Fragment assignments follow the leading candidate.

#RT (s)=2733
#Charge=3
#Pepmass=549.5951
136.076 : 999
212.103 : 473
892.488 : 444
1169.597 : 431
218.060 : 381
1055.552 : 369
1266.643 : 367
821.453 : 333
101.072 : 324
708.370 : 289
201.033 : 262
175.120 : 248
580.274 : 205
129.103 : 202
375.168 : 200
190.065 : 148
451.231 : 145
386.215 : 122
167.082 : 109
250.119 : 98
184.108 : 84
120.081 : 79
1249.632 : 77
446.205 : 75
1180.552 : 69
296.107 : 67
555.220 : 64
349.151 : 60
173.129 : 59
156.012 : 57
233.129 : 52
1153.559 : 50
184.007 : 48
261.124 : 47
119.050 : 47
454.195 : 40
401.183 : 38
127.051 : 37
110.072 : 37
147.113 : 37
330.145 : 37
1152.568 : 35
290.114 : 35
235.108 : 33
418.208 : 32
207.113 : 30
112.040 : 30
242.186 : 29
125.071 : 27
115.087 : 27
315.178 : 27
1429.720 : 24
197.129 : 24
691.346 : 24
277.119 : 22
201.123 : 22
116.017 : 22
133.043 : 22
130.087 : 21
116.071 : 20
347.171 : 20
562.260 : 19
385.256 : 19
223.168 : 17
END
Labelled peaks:
175.120 y1 +R
451.231 y3 +FE
580.274 y4 +E
708.370 y5 +K
821.453 y6 +L
892.488 y7 +A
1055.552 y8 +Y
1169.597 y9 +N
1266.643 y10 +P
1429.720 y11 +Y
218.060 b2 +GC(+57.02)
562.260 y4-H2O
691.346 y5-NH3
1152.568 y9-NH3
1249.632 y10-NH3
190.065 a2
184.108 internal PN-CO
207.113 internal YA-CO
212.103 internal PN
233.129 internal YP-CO
235.108 internal YA
242.186 internal LK
261.124 internal YP
277.119 internal EF
349.151 internal NYA
375.168 internal YPN
446.205 internal PNYA
120.081 F immonium
133.043 C(cam) immonium
136.076 Y immonium
Plausible peptides: {"GC(+57.02)YPNYALKEFER": "99%"}
Modifications: carbamidomethylation on C2 | Chemical formula: C74H107N19O22S | Explained intensity: 73% | Backbone bonds with an ion: 10 of 12 | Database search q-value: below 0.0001

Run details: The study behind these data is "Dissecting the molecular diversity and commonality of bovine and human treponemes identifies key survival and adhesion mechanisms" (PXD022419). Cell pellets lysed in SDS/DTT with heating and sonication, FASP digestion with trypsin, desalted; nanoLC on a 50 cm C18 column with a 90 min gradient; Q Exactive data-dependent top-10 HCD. The sample: material: cell pellet. Enzymatic digestion was performed using trypsin. Measurements were performed with Q Exactive as the instrument.